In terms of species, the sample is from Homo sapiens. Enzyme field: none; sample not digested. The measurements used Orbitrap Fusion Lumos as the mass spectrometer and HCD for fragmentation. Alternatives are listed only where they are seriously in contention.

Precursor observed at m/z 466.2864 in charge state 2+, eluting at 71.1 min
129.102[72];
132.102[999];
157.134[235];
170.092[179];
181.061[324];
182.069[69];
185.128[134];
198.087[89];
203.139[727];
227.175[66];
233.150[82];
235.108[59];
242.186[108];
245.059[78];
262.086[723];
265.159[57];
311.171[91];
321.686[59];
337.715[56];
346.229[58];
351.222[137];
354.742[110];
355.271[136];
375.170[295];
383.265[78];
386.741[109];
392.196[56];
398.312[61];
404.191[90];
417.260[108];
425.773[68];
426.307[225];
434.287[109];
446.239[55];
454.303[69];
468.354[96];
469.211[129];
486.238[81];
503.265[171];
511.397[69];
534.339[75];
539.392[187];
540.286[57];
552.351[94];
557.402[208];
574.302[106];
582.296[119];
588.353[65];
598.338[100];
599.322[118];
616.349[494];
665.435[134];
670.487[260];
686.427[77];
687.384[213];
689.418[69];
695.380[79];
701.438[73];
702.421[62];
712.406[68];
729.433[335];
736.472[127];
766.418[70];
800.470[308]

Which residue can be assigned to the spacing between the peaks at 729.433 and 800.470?
For a gap of 71.037, the match is alanine (A), with residue mass 71.037.

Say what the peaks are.
- y1+ +I, 132.102
- y2+ +A, 203.139
- y5+ +KIL, 557.402
- y6+ +L, 670.487
- b2+ +NM(+15.99), 262.086
- b3+ +L, 375.170
- b4+ +K, 503.265
- b5+ +I, 616.349
- b6+ +L, 729.433
- b7+ +A, 800.470
- y2-H2O+, 185.128
- b2-CH4SO+, 198.087
- b2-NH3+, 245.059
- b3-CH4SO+, 311.171
- b4-NH3+, 486.238
- b5-CH4SO+, 552.351
- b5-H2O+, 598.338
- b5-NH3+, 599.322
- b6-CH4SO+, 665.435
- b6-NH3+, 712.406
- b7-CH4SO+, 736.472
- a5+, 588.353
- a6+, 701.438
- precursor-CH4SO++, 434.287
- int(IL), 227.175
- int(LK), 242.186
- int(LKI), 355.271
- int(KILA), 426.307
- int(LKIL), 468.354

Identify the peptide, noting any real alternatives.
1. NM(+15.99)LKILAI, probability 99%